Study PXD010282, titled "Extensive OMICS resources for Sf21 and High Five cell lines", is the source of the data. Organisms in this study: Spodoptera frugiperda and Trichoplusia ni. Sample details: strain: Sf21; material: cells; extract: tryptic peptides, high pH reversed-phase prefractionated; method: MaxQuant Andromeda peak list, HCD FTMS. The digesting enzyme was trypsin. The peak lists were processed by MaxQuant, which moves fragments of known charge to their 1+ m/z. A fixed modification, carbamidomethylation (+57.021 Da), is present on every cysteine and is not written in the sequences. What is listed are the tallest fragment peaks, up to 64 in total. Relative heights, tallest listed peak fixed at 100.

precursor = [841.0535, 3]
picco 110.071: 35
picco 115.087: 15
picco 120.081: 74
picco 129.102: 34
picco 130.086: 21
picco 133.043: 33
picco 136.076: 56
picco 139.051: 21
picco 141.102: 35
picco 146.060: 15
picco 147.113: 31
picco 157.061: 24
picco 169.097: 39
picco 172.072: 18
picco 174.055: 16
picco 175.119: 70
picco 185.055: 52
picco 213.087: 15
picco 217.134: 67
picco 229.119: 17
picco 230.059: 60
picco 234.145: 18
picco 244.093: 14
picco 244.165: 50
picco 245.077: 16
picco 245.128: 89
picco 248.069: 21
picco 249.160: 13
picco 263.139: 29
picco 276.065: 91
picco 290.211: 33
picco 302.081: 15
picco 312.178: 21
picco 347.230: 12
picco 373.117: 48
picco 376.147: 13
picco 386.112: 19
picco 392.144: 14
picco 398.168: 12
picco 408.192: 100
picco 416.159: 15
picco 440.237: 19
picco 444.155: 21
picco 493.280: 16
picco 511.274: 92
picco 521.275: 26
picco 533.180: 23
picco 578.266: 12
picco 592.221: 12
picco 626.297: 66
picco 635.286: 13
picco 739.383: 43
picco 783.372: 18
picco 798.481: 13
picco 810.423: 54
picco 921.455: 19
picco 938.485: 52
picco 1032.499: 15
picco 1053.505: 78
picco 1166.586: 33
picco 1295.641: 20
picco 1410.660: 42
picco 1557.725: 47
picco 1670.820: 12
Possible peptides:
1. CDPAPFYLFDEIDQALDAQHR: 0.99
Elemental formula: C112H161N29O36S
Monoisotopic mass: 2520.1380 Da
Precursor error: +0.3 ppm
Bond coverage: 17 of 20
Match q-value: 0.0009
Precursor neutral mass: 2520.139 Da
Stretches of unproven order: C1-D2, P5-Y7
Fragment assignments: {"Imm-H": 110.071, "Imm-F": 120.081, "a1": 133.043, "Imm-Y": 136.076, "PA-28 internal": 141.102, "PA internal": 169.097, "y1": 175.119, "DP internal": 213.087, "PF-28 internal": 217.134, "ID internal": 229.119, "DQ internal": 244.093, "DE internal": 245.077, "PF internal": 245.128, "a2": 248.069, "b2": 276.065, "y2": 312.178, "b3": 373.117, "FDE internal": 392.144, "PFY internal": 408.192, "a4": 416.159, "y3": 440.237, "b4": 444.155, "y4": 511.274, "PFYL internal": 521.275, "y5": 626.297, "y6": 739.383, "PFYLFD internal": 783.372, "y7": 810.423, "y8-17": 921.455, "y8": 938.485, "y9": 1053.505, "y10": 1166.586, "y11": 1295.641, "y12": 1410.660, "y13": 1557.725, "y14": 1670.820}